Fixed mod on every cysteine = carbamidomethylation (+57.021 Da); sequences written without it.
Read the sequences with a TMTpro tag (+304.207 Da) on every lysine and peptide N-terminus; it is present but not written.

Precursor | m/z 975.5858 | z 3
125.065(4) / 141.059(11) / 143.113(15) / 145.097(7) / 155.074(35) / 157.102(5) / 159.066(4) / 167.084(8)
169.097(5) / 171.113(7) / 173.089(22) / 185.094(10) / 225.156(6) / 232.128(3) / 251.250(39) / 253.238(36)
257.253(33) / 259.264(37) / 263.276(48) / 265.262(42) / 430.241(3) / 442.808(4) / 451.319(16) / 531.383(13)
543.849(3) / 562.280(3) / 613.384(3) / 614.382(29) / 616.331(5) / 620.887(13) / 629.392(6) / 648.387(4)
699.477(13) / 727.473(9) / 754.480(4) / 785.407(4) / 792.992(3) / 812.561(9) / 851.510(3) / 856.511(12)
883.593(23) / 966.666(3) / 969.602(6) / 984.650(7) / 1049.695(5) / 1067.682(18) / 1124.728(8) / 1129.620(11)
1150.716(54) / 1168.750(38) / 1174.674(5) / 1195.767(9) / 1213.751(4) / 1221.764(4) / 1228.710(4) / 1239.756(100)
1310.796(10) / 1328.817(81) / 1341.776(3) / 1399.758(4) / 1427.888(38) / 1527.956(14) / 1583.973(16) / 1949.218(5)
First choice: IIPAIATTTAAVVGLVCLELYK (confidence 99%)
Precursor error: +1.3 ppm; Cleavages seen: 15 of 21; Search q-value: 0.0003; Organism: Cricetulus griseus; Precursor neutral mass: 2923.736 Da
What each peak is:
125.065(4) "unassigned" / 141.059(11) "unassigned" / 143.113(15) "unassigned" / 145.097(7) "unassigned" / 155.074(35) "unassigned" / 157.102(5) "unassigned" / 159.066(4) "unassigned" / 167.084(8) "unassigned"
169.097(5) "int PA" / 171.113(7) "int AV" / 173.089(22) "unassigned" / 185.094(10) "unassigned" / 225.156(6) "unassigned" / 232.128(3) "unassigned" / 251.250(39) "unassigned" / 253.238(36) "unassigned"
257.253(33) "unassigned" / 259.264(37) "unassigned" / 263.276(48) "unassigned" / 265.262(42) "unassigned" / 430.241(3) "unassigned" / 442.808(4) "unassigned" / 451.319(16) "y1" / 531.383(13) "b2"
543.849(3) "unassigned" / 562.280(3) "unassigned" / 613.384(3) "unassigned" / 614.382(29) "y2" / 616.331(5) "unassigned" / 620.887(13) "unassigned" / 629.392(6) "unassigned" / 648.387(4) "unassigned"
699.477(13) "b4" / 727.473(9) "y3" / 754.480(4) "unassigned" / 785.407(4) "unassigned" / 792.992(3) "unassigned" / 812.561(9) "b5" / 851.510(3) "unassigned" / 856.511(12) "y4"
883.593(23) "b6" / 966.666(3) "unassigned" / 969.602(6) "y5" / 984.650(7) "b7" / 1049.695(5) "unassigned" / 1067.682(18) "b8-18" / 1124.728(8) "unassigned" / 1129.620(11) "y6"
1150.716(54) "unassigned" / 1168.750(38) "unassigned" / 1174.674(5) "unassigned" / 1195.767(9) "unassigned" / 1213.751(4) "unassigned" / 1221.764(4) "unassigned" / 1228.710(4) "y7" / 1239.756(100) "b10-18"
1310.796(10) "b11-18" / 1328.817(81) "b11" / 1341.776(3) "y8" / 1399.758(4) "unassigned" / 1427.888(38) "b12" / 1527.956(14) "unassigned" / 1583.973(16) "b14" / 1949.218(5) "unassigned"

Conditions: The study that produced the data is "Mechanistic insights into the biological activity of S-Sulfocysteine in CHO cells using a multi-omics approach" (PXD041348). Derived from Cricetulus griseus. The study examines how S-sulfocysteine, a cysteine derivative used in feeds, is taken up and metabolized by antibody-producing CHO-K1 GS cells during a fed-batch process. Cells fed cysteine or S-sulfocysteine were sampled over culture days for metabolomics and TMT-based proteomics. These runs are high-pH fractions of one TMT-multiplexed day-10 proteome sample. The sample: run type: fraction series; strain: CHO-K1 GS; material: cells; extract: tryptic peptides, high pH reversed-phase fraction; fraction: fraction 1. Digested with trypsin. The experiment used timsTOF Pro as its mass spectrometer.